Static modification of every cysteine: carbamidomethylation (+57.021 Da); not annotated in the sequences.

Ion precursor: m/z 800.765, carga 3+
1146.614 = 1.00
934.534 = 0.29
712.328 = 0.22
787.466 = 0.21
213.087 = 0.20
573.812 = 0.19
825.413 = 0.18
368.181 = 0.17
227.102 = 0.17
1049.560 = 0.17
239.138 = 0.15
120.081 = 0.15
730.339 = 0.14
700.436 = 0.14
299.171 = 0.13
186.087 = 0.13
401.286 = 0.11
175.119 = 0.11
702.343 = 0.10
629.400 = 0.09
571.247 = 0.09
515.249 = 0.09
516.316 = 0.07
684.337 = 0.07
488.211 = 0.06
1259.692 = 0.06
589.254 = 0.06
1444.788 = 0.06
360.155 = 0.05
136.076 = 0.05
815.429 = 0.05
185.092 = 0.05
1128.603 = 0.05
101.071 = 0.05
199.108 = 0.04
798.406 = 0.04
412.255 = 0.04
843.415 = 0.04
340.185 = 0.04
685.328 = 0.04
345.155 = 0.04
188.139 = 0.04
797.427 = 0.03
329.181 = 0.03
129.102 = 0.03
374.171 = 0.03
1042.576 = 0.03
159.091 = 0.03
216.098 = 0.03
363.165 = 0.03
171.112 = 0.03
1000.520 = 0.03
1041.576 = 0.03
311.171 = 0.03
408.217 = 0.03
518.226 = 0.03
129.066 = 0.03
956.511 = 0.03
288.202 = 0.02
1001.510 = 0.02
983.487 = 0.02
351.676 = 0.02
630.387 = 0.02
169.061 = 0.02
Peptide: (fo)-IPEFNTIIGQLPDFSAIDLIR
Confidence: 85%
Next best: anything else [15%]
Modified residues: formylation on the N-terminus
Calculated monoisotopic mass: 2399.2737 Da
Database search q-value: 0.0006
Species: Mus musculus
Measured neutral mass: 2399.273 Da
Residues whose order the peaks leave open: I1-P2, N5-T6, G9-Q10
Ion assignments: imm. Q 101.07, imm. F 120.08, IG internal 171.11, y1 175.12, PD-CO internal 185.09, GQ internal 186.09, PE-CO internal 199.11, PD internal 213.09, NT internal 216.10, PE internal 227.10, b2 239.14, y2 288.20, IGQ internal 299.17, NTI-H2O internal 311.17, NTI internal 329.18, a3 340.19, FNT-H2O internal 345.16, PDF internal 360.16, FNT internal 363.17, b3 368.18, PEF internal 374.17, y3 401.29, IIGQ internal 412.26, PEFN internal 488.21, b4 515.25, y4 516.32, PDFSA internal 518.23, y10(2+) 573.81, y5 629.40, y6 700.44, a6 702.34, b6-H2O 712.33, b6 730.34, y7 787.47, b7-H2O 825.41, y8 934.53, b8 956.51, y9 1049.56, y10-H2O 1128.60, y10 1146.61, y11 1259.69, y13 1444.79

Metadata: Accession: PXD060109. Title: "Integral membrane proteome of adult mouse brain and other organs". Source species: Mus musculus. The sample: genotype: wild type; material: kidney; extract: integral membrane fraction (carbonate-extracted); time: adult. Cleavage enzyme: trypsin.